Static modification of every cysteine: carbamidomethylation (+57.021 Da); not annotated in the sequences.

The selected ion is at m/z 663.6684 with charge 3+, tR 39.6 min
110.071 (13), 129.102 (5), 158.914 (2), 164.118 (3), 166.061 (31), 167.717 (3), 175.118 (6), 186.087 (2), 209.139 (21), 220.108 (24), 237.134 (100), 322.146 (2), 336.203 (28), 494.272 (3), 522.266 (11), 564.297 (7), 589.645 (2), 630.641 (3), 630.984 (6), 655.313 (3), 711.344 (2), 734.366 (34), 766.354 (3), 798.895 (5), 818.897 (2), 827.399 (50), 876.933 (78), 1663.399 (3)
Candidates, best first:
- VHVGEPGGEHRETIASASR [90%]
Modifications: none; Monoisotopic mass: 1987.9824 Da; Explained intensity: 79%; Bonds covered: 7 of 18; Order not fixed by the main ion series: P6-E9, H10-S18
Ion assignments: 175.118 = y(1), 564.297 = y(10)(2+), 734.366 = y(14)(2+), 798.895 = y(15)(2+), 827.399 = y(16)(2+), 876.933 = y(17)(2+), 630.641 = y(18)(3+), 237.134 = b(2), 336.203 = b(3), 522.266 = b(5), 209.139 = a(2), 494.272 = a(5), 110.071 = immonium H

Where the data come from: For digestion, trypsin was used. The mass spectrometer used was Orbitrap Exploris 480, with HCD as the fragmentation method.